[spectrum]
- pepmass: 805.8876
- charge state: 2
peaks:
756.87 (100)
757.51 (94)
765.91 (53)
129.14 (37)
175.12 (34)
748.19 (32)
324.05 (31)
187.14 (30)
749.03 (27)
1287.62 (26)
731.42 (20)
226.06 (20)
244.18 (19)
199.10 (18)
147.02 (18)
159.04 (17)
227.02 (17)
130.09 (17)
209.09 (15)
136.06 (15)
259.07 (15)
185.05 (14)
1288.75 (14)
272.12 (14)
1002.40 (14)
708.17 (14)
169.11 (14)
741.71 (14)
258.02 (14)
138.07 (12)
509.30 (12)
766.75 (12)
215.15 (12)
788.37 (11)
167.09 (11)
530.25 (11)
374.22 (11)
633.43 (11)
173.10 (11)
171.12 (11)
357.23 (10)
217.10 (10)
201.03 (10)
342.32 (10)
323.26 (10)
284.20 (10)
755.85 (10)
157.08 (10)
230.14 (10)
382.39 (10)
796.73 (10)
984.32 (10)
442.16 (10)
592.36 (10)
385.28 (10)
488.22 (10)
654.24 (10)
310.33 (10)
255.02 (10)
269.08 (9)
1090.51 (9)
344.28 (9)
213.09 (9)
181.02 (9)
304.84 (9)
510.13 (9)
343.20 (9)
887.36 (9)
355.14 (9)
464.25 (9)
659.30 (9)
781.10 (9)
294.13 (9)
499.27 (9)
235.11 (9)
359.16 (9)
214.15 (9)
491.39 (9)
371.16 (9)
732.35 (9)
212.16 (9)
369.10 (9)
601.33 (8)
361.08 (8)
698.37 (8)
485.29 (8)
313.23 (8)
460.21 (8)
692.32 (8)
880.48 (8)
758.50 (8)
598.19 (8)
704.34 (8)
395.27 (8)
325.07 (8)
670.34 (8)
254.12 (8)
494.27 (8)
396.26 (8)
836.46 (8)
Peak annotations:
mz,ion
175.12,y1
272.12,y2
359.16,y3
731.42,y6
1002.40,y9
1287.62,y12
324.05,b2
157.08,y1-H2O
254.12,y2-H2O
226.06,b2-H3PO4
598.19,b6-H3PO4
129.14,a1
494.27,a4
756.87,precursor-H3PO4²⁺
732.35,y6 iso1
1288.75,y12 iso1
Proposed sequence: RS[Phospho]PTSSAIPFQSPR
Estimated confidence: 90%
Alternative assignments: RSPTS[Phospho]SAIPFQSPR (10%)
PTMs: phosphorylation on S2
Molecular formula: C66H108N21O24P
Mass error: -0.4 ppm
Matched intensity: 25%
Bond coverage: 6 of 13
Protein match: Microtubule-associated tumor suppressor 1 homolog (Mtus1, Q5HZI1)
Location: 1184-1197

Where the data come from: Source organism: Mus musculus. What were the spectra measured on? Orbitrap Fusion Lumos. Low-resolution MS/MS; allow 0.5 m/z on fragment masses.